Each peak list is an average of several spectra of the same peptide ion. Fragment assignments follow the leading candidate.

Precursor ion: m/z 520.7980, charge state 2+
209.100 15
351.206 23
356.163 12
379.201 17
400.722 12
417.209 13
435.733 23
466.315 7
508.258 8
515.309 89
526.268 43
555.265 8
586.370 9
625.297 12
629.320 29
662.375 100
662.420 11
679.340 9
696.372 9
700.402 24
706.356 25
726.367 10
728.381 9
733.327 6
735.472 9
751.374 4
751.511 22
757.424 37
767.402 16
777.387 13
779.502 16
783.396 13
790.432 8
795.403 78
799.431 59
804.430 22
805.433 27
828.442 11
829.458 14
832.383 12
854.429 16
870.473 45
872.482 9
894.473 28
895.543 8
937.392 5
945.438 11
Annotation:
m/z 515.309: y_5
m/z 662.375: y_6
m/z 799.431: y_7
m/z 870.473: y_8
m/z 435.733: y_8++
m/z 379.201: b_4
m/z 526.268: b_5
m/z 795.403: b_8
m/z 894.473: b_9
m/z 508.258: b_5-H2O
m/z 706.356: b_7-H2O
m/z 777.387: b_8-H2O
m/z 351.206: a_4
m/z 767.402: a_8
m/z 209.100: int. AH
m/z 356.163: int. AHF
m/z 417.209: int. FPTA
Peptide matches:
- AVAHFPTAVK (confidence 0.99)
Calculated monoisotopic mass: 1039.5815 Da
Bond coverage: 6 of 9
Residues the ladder does not order: A1-V2, P6-A8

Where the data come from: The sample was obtained from Zea mays. The method of fragmentation was CID.